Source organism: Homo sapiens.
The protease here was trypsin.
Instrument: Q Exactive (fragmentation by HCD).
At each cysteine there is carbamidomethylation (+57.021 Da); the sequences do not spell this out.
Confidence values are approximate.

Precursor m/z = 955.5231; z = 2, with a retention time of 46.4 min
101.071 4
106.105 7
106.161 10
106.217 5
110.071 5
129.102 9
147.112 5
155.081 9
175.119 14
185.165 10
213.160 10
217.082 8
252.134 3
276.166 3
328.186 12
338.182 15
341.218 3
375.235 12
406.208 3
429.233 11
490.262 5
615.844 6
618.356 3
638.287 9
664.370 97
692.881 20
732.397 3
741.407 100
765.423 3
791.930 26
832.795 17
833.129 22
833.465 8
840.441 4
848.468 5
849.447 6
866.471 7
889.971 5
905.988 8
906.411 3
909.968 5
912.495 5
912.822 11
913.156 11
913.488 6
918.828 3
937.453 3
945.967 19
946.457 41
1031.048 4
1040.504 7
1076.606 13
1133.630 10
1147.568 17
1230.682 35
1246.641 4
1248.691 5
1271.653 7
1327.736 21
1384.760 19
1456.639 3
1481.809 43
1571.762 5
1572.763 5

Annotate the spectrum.
y1+ (175.119) | y2+ (276.166) | y3+ (375.235) | y4+ (490.262) | y5+ (618.356) | y6+ (765.423) | y7+ (866.471) | y9+ (1076.606) | y10+ (1133.630) | y11+ (1230.682) | y11++ (615.844) | y12+ (1327.736) | y12++ (664.370) | y13+ (1384.760) | y13++ (692.881) | y14+ (1481.809) | y14++ (741.407) | y15++ (791.930) | y16++ (849.447) | y17++ (905.988) | b2+ (213.160) | b3+ (328.186) | b4+ (429.233) | y7-H2O+ (848.468) | y14-H2O++ (732.397) | y16-H2O++ (840.441) | a2+ (185.165) | int PG (155.081) | int DT (217.082) | int PGP (252.134) | int PGPPG (406.208)

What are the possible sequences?
VLDTPGPPGPITFKDVTR, almost certain, 99%
Likely also present: QCAFRVPGLIEGNEYR, charge 2, m/z 954.98; its peaks: y2+ (338.182) | y5+ (638.287) | y10+ (1147.568) | y11+ (1246.641) | b11+ (1271.653) | b14+ (1571.762)